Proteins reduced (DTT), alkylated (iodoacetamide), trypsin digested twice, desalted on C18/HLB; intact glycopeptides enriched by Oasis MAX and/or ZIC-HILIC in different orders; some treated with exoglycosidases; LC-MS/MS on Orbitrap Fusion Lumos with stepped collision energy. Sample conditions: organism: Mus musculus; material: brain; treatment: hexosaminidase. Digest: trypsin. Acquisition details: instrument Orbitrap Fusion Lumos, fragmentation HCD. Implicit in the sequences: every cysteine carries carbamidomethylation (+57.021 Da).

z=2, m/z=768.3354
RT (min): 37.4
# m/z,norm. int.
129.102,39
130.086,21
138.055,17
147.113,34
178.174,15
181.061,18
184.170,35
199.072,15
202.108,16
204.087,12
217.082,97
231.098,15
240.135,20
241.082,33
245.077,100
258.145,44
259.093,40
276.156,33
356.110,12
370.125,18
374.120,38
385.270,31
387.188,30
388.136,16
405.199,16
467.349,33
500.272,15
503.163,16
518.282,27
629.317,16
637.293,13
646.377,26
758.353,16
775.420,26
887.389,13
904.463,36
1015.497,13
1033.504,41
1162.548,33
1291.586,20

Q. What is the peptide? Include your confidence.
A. DEEEEEEKLEEK (confidence 0.99)

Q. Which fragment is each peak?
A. 129.102 [y1-H2O+], 130.086 [y1-NH3+], 147.113 [y1+], 217.082 [a2+], 231.098 [int. EE-CO], 241.082 [int. EE-H2O], 245.077 [b2+], 258.145 [y2-H2O+], 259.093 [int. EE], 276.156 [y2+], 356.110 [b3-H2O+], 370.125 [int. EEE-H2O], 374.120 [b3+], 387.188 [y3-H2O+], 388.136 [int. EEE], 405.199 [y3+], 500.272 [y4-H2O+], 503.163 [b4+], 518.282 [y4+], 637.293 [y10-H2O++], 646.377 [y5+], 775.420 [y6+], 904.463 [y7+], 1015.497 [y8-H2O+], 1033.504 [y8+], 1162.548 [y9+], 1291.586 [y10+]